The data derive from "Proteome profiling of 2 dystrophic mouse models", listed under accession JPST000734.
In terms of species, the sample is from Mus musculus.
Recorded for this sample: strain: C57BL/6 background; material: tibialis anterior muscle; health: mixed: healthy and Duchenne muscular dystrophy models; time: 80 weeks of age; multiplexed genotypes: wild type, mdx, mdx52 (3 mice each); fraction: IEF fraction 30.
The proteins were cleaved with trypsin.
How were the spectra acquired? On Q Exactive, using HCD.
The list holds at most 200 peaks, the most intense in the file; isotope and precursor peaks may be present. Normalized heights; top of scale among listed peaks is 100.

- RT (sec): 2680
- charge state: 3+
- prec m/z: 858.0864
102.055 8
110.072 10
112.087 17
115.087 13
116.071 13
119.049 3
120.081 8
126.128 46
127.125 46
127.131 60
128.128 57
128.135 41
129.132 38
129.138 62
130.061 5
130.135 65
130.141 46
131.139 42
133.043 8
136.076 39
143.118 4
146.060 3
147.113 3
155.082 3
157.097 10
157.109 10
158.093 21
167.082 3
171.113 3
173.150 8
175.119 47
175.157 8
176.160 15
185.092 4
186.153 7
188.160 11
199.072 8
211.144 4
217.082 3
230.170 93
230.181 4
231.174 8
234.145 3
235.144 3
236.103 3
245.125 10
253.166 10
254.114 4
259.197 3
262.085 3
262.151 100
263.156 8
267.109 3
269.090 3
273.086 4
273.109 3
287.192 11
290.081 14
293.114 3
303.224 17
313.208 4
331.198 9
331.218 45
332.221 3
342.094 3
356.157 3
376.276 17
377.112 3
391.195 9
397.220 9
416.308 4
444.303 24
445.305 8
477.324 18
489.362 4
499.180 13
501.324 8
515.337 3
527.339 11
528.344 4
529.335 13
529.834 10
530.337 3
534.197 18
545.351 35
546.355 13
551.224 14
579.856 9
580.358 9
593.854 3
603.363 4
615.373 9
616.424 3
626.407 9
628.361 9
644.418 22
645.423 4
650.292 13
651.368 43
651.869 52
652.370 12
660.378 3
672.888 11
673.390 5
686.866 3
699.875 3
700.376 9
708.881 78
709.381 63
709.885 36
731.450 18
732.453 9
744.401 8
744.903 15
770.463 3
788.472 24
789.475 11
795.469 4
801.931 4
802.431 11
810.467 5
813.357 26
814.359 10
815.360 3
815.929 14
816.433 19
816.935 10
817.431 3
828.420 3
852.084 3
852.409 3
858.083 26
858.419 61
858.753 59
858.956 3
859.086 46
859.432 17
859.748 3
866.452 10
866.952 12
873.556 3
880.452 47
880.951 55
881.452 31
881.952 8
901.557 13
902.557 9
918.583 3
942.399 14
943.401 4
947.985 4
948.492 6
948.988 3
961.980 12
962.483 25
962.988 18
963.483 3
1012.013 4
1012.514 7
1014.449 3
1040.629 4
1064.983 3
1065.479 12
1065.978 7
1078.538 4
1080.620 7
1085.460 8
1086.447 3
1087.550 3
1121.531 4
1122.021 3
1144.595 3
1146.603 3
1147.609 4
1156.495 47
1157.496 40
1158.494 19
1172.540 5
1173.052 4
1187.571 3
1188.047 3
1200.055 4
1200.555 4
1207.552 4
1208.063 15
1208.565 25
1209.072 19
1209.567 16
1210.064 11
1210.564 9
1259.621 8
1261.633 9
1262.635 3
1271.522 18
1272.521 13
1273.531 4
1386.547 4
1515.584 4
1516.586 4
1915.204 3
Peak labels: [(262.151, "y2"), (230.170, "tag ion"), (708.881, "b11++"), (130.135, "tag reporter"), (709.381, "b11++ 13C"), (129.138, "tag reporter"), (858.419, "precursor+++ 13C"), (127.131, "tag reporter"), (858.753, "precursor+++ 13C2"), (128.128, "tag reporter"), (880.951, "b14++ 13C"), (651.869, "b10++ 13C"), (175.119, "y1"), (880.452, "b14++"), (1156.495, "y9"), (127.125, "tag reporter"), (130.141, "tag reporter"), (126.128, "tag reporter"), (859.086, "precursor+++ 13C3"), (331.218, "b1"), (651.368, "b10++"), (131.139, "tag reporter"), (128.135, "tag reporter"), (1157.496, "y9 13C"), (136.076, "immonium Y"), (129.132, "tag reporter"), (709.885, "b11++ 13C2"), (545.351, "b3"), (881.452, "b14++ 13C2"), (813.357, "y6"), (858.083, "precursor+++"), (962.483, "b15++ 13C"), (788.472, "b6"), (444.303, "b2"), (644.418, "b4"), (158.093, "y1-NH3"), (816.433, "b13++ 13C"), (1158.494, "y9 13C2"), (962.988, "b15++ 13C2"), (1271.522, "y10"), (534.197, "y4-NH3"), (731.450, "b5"), (112.087, "immonium R-NH3"), (303.224, "a1"), (290.081, "int C[Carbamidomethyl]E"), (815.929, "b13++"), (942.399, "y7"), (551.224, "y4"), (529.335, "b8++"), (546.355, "b3 13C"), (650.292, "y5"), (901.557, "b7"), (1272.521, "y10 13C"), (652.370, "b10++ 13C2"), (961.980, "b15++"), (789.475, "b6 13C"), (527.339, "b3-H2O"), (814.359, "y6 13C"), (529.834, "b8++ 13C"), (157.109, "y1-H2O"), (816.935, "b13++ 13C2"), (245.125, "y2-NH3"), (902.557, "b7 13C"), (732.453, "b5 13C"), (391.195, "y3"), (626.407, "b4-H2O"), (881.952, "b14++ 13C3"), (445.305, "b2 13C"), (744.401, "b12++"), (102.055, "immonium E"), (199.072, "int ES-H2O"), (231.174, "tag ion 13C"), (263.156, "y2 13C"), (133.043, "immonium C(cam)"), (1085.460, "y8"), (143.118, "int GL-CO"), (416.308, "a2"), (1515.584, "y12"), (1386.547, "y11"), (1273.531, "y10 13C2"), (1040.629, "b8-NH3"), (1516.586, "y12 13C"), (645.423, "b4 13C"), (943.401, "y7 13C"), (528.344, "b3-H2O 13C"), (616.424, "a4"), (1064.983, "y18++"), (262.085, "int C[Carbamidomethyl]E-CO"), (332.221, "b1 13C"), (273.109, "int E[Methyl]E"), (770.463, "b6-H2O"), (293.114, "int EY"), (171.113, "int GL"), (817.431, "b13++ 13C3"), (217.082, "int ES"), (815.360, "y6 13C2"), (530.337, "b8++ 13C2"), (699.875, "b11-H2O++"), (377.112, "int C[Carbamidomethyl]ES"), (1014.449, "y17++"), (852.084, "precursor-H2O+++"), (267.109, "y4-H2O++"), (963.483, "b15++ 13C3"), (873.556, "a7"), (593.854, "b9++")]
Possible identities:
* [TMT6plex]-TLTVSGLREDDAE[Methyl]EYVC[Carbamidomethyl]ESR (fairly confident)
Modifications: a TMT 6/10/11-plex tag on the N-terminus, methylation on E13 and carbamidomethylation on C17
Formula: C104[13C]4H175N28[15N]O41S
Precursor mass error: +1.9 ppm
Explained intensity: 77%
Cleavages seen: 19 of 19
From protein: Obscurin (Obscn, A2AAJ9)
Protein positions: 2297-2316
Precursor neutral mass: 2571.237 Da